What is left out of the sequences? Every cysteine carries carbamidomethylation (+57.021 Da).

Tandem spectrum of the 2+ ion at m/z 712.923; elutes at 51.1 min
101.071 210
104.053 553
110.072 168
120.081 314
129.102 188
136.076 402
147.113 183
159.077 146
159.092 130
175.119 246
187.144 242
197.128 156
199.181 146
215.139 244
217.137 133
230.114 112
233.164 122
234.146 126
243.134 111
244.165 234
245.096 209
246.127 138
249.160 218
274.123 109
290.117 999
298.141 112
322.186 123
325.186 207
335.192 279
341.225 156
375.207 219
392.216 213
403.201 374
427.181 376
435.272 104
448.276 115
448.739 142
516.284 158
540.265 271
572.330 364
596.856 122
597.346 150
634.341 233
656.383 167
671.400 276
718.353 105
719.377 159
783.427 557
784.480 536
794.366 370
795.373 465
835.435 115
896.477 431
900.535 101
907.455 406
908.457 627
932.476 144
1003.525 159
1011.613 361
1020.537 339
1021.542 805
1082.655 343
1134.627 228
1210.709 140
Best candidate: ITQANILVHIFR
Estimated probability: 0.99
Formula: C66H109N19O16; Explained intensity: 27%; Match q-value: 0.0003; Protein's organism: Psylliodes chrysocephalus
Ion assignments:
101.071 210 immonium Q
104.053 553 ?
110.072 168 immonium H
120.081 314 immonium F
129.102 188 ?
136.076 402 ?
147.113 183 ?
159.077 146 ?
159.092 130 ?
175.119 246 y1
187.144 242 a2
197.128 156 b2-H2O
199.181 146 ?
215.139 244 b2
217.137 133 ?
230.114 112 ?
233.164 122 ?
234.146 126 ?
243.134 111 ?
244.165 234 ?
245.096 209 ?
246.127 138 ?
249.160 218 ?
274.123 109 ?
290.117 999 ?
298.141 112 ?
322.186 123 y2
325.186 207 b3-H2O
335.192 279 ?
341.225 156 ?
375.207 219 ?
392.216 213 ?
403.201 374 ?
427.181 376 ?
435.272 104 y3
448.276 115 ?
448.739 142 ?
516.284 158 ?
540.265 271 ?
572.330 364 y4
596.856 122 ?
597.346 150 y10-NH3^2
634.341 233 ?
656.383 167 y11^2
671.400 276 y5
718.353 105 ?
719.377 159 ?
783.427 557 ?
784.480 536 y6
794.366 370 ?
795.373 465 ?
835.435 115 ?
896.477 431 ?
900.535 101 ?
907.455 406 ?
908.457 627 ?
932.476 144 ?
1003.525 159 ?
1011.613 361 y8
1020.537 339 ?
1021.542 805 ?
1082.655 343 y9
1134.627 228 ?
1210.709 140 y10
Looks chimeric with: TGMILLCGEITSK [z=2] - y1 = 147.113, b2 = 159.077, y2 = 234.146, b3 = 290.117, y3 = 335.192, b4 = 403.201, y4 = 448.276, b5 = 516.284, y6 = 634.341, y7 = 794.366, y8 = 907.455, y9 = 1020.537

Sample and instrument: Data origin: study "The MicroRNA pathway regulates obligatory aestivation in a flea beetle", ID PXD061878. This one is from Psylliodes chrysocephalus. Sample details: material: whole body, adult females (pool of 4). The digest was prepared with trypsin. Fragmentation was carried out by HCD, with Q Exactive as the instrument.